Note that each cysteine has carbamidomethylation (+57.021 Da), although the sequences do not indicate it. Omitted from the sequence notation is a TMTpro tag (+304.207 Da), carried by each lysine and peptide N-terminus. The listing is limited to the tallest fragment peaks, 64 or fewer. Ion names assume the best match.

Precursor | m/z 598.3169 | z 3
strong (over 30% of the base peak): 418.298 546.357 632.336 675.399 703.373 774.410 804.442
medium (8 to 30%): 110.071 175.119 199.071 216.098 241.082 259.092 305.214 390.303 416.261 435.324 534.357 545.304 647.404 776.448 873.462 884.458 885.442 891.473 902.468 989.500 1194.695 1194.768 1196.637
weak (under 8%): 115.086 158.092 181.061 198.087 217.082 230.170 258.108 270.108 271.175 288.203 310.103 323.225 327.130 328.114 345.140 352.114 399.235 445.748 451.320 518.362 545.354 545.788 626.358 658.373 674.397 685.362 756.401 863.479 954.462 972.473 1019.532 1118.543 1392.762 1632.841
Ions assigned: y1 +R at 175.12, y2 +L at 288.20, y3 +Q at 416.26, y4 +E at 545.30, y5 +S at 632.34, y6 +A at 703.37, y7 +A at 774.41, y8 +Q at 902.47, y9 +S at 989.50, y10 +E at 1118.54, b1 +L at 418.30, b2 +Q at 546.36, b3 +E at 675.40, b4 +E at 804.44, b5 +S at 891.47, b6 +Q at 1019.53, y1-NH3 at 158.09, y2-NH3 at 271.18, y3-NH3 at 399.24, y6-H2O at 685.36, y7-H2O at 756.40, y8-H2O at 884.46, y8-NH3 at 885.44, y9-NH3 at 972.47, b3-NH3 at 658.37, b5-H2O at 873.46, a1 at 390.30, a2 at 518.36, a3 at 647.40, a4 at 776.45, a5 at 863.48, internal-SQ-H2O at 198.09, internal-ES-H2O at 199.07, internal-SQ at 216.10, internal-ES at 217.08, internal-EE-H2O at 241.08, internal-QE at 258.11, internal-EE at 259.09, internal-ESQ-H2O at 327.13, internal-ESQ at 345.14, cleaved tag at 305.21
What it could be:
- LQEESQAASEQLR | 99%
Molecular formula: C68[13C]7H126N20[15N]2O28
Calculated mass: 1791.9287 Da
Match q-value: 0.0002
Protein: Signal-induced proliferation-associated 1 like 3 (Sipa1l3, F1LYG2)
Protein positions: 1751-1763
Species: Rattus norvegicus
Neutral mass: 1791.929 Da
Order not shown by the fragments: none

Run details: Species: Rattus norvegicus. Sample details: material: hippocampus; time: aged (70 weeks old at start); tmt mix: ethanol gavage and water gavage rats; fraction: 10. Digested with trypsin. The measurements were made on Q Exactive HF.